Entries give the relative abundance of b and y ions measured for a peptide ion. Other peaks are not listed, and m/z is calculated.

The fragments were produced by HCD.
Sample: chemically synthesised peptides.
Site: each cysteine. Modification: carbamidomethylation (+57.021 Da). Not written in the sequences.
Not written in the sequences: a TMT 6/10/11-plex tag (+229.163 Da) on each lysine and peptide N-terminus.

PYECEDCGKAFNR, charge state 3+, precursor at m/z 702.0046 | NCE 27
175.12 / 90 <y1>
289.16 / 10 <y2>
436.23 / 10 <y3>
461.28 / 30 <y6++>
490.29 / 20 <b2>
541.29 / 1000 <y7++>
598.81 / 130 <y8++>
619.33 / 60 <b3>
663.33 / 10 <y9++>
743.34 / 90 <y10++>
779.36 / 10 <b4>
799.37 / 40 <b9++>
834.89 / 50 <b10++>
889.40 / 20 <y12++>
908.43 / 60 <b11++>
965.45 / 80 <b12++>
1023.43 / 150 <b6>

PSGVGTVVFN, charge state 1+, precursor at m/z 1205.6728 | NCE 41
133.06 / 30 <y1>
280.13 / 40 <y2>
327.22 / 30 <b1>
414.26 / 550 <b2>
471.28 / 1000 <b3>
570.34 / 500 <b4>
627.37 / 760 <b5>
728.41 / 790 <b6>
827.48 / 200 <b7>
926.55 / 30 <b8>

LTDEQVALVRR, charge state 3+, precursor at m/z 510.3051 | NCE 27
175.12 / 380 <y1>
272.19 / 20 <y4++>
307.71 / 80 <y5++>
331.22 / 50 <y2>
343.25 / 40 <b1>
357.24 / 70 <y6++>
421.27 / 280 <y7++>
430.29 / 90 <y3>
444.30 / 40 <b2>
485.79 / 1000 <y8++>
543.37 / 90 <y4>
559.33 / 560 <b3>
593.83 / 100 <y10++>
614.41 / 190 <y5>
677.90 / 480 <b10++>
688.37 / 300 <b4>
713.48 / 30 <y6>
816.43 / 290 <b5>
915.50 / 30 <b6>
986.54 / 30 <b7>

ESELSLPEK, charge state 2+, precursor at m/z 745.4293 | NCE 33
359.21 / 230 <b1>
376.28 / 480 <y1>
446.24 / 100 <b2>
505.32 / 50 <y2>
575.29 / 320 <b3>
602.37 / 1000 <y3>
688.37 / 210 <b4>
715.46 / 170 <y4>
775.40 / 440 <b5>
802.49 / 230 <y5>
888.49 / 500 <b6>
915.57 / 150 <y6>
1044.61 / 40 <y7>
1114.58 / 120 <b8>
1131.65 / 130 <y8>

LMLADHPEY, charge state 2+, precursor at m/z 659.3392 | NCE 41
182.08 / 40 <y1>
311.12 / 20 <y2>
343.25 / 240 <b1>
408.18 / 110 <y3>
455.75 / 60 <b6++>
474.29 / 330 <b2>
587.38 / 270 <b3>
658.42 / 170 <b4>
773.44 / 1000 <b5>
910.50 / 50 <b6>

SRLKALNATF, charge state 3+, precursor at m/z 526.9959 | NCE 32
166.09 / 610 <y1>
237.16 / 65 <b2++>
267.13 / 377 <y2>
507.84 / 52 <b5++>
564.39 / 195 <b6++>
621.41 / 1000 <b7++>
631.89 / 26 <y9++>
656.93 / 779 <b8++>
707.45 / 571 <b9++>

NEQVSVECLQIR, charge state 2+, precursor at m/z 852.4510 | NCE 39
175.12 / 820 <y1>
288.20 / 170 <y2>
344.21 / 730 <b1>
416.26 / 150 <y3>
473.26 / 770 <b2>
529.35 / 150 <y4>
601.31 / 1000 <b3>
689.38 / 490 <y5>
700.38 / 540 <b4>
787.41 / 520 <b5>
818.42 / 200 <y6>
886.48 / 310 <b6>
917.49 / 130 <y7>
1004.52 / 460 <y8>
1015.53 / 390 <b7>
1103.59 / 210 <y9>
1175.56 / 170 <b8>
1231.65 / 250 <y10>
1288.64 / 50 <b9>
1360.69 / 140 <y11>
1416.70 / 40 <b10>

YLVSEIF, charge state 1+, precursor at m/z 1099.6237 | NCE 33
279.17 / 20 <y2>
393.23 / 660 <b1>
506.32 / 1000 <b2>
605.39 / 740 <b3>
692.42 / 380 <b4>
821.46 / 910 <b5>
934.54 / 340 <b6>

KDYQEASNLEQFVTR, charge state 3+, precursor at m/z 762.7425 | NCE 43
175.12 / 360 <y1>
276.17 / 90 <y2>
294.22 / 60 <b1++>
351.73 / 1000 <b2++>
433.26 / 120 <b3++>
497.29 / 210 <b4++>
522.30 / 70 <y4>
561.81 / 290 <b5++>
587.43 / 30 <b1>
597.33 / 130 <b6++>
640.85 / 110 <b7++>
650.36 / 120 <y5>
697.87 / 190 <b8++>
702.46 / 70 <b2>
754.41 / 40 <b9++>
779.40 / 50 <y6>
818.93 / 30 <b10++>
892.49 / 40 <y7>
993.58 / 20 <b4>
1006.53 / 30 <y8>
1093.56 / 40 <y9>
1122.62 / 20 <b5>
1164.60 / 40 <y10>
1293.64 / 20 <y11>

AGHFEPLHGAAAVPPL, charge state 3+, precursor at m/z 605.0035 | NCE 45
120.08 / 100 <imm(F)>
229.15 / 1000 <y2>
248.15 / 70 <b3++>
301.21 / 40 <b1>
321.68 / 70 <b4++>
326.21 / 540 <y3>
358.23 / 60 <b2>
386.20 / 260 <b5++>
434.73 / 350 <b6++>
491.27 / 100 <b7++>
495.29 / 280 <b3>
559.80 / 120 <b8++>
588.31 / 310 <b9++>
623.83 / 160 <b10++>
642.36 / 120 <b4>
659.35 / 70 <b11++>
659.86 / 40 <y13++>
744.40 / 20 <b13++>
771.40 / 310 <b5>
868.45 / 60 <b6>
981.54 / 150 <b7>

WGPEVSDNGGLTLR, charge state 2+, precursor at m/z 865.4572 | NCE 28
175.12 / 260 <y1>
288.20 / 50 <y2>
389.25 / 60 <y3>
416.25 / 640 <b1>
473.27 / 340 <b2>
502.33 / 20 <y4>
559.36 / 30 <y5>
616.38 / 60 <y6>
629.33 / 20 <y12++>
657.84 / 20 <y13++>
699.37 / 230 <b4>
730.42 / 1000 <y7>
798.43 / 190 <b5>
845.45 / 90 <y8>
885.47 / 70 <b6>
932.48 / 170 <y9>
1000.49 / 630 <b7>
1031.55 / 160 <y10>
1114.54 / 40 <b8>
1171.56 / 30 <b9>
1228.58 / 50 <b10>
1257.64 / 220 <y12>
1314.66 / 500 <y13>
1341.66 / 60 <b11>
1442.71 / 40 <b12>
1555.80 / 60 <b13>

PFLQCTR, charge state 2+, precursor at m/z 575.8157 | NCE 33
175.12 / 1000 <y1>
276.17 / 110 <y2>
436.20 / 90 <y3>
474.29 / 370 <b2>
564.26 / 180 <y4>
587.38 / 550 <b3>
677.34 / 150 <y5>
715.43 / 530 <b4>
824.41 / 180 <y6>
875.46 / 230 <b5>
976.51 / 210 <b6>

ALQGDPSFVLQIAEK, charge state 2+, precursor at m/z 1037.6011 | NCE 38
301.21 / 510 <b1>
376.28 / 390 <y1>
414.29 / 350 <b2>
505.32 / 190 <y2>
542.35 / 250 <b3>
576.36 / 320 <y3>
599.37 / 90 <b4>
689.44 / 170 <y4>
714.40 / 1000 <b5>
811.45 / 20 <b6>
817.50 / 120 <y5>
898.48 / 60 <b7>
930.58 / 130 <y6>
1029.65 / 50 <y7>
1045.55 / 120 <b8>
1144.62 / 100 <b9>
1176.72 / 30 <y8>
1257.70 / 60 <b10>
1263.75 / 20 <y9>
1360.80 / 200 <y10>
1385.76 / 50 <b11>
1498.85 / 20 <b12>
1532.85 / 20 <y12>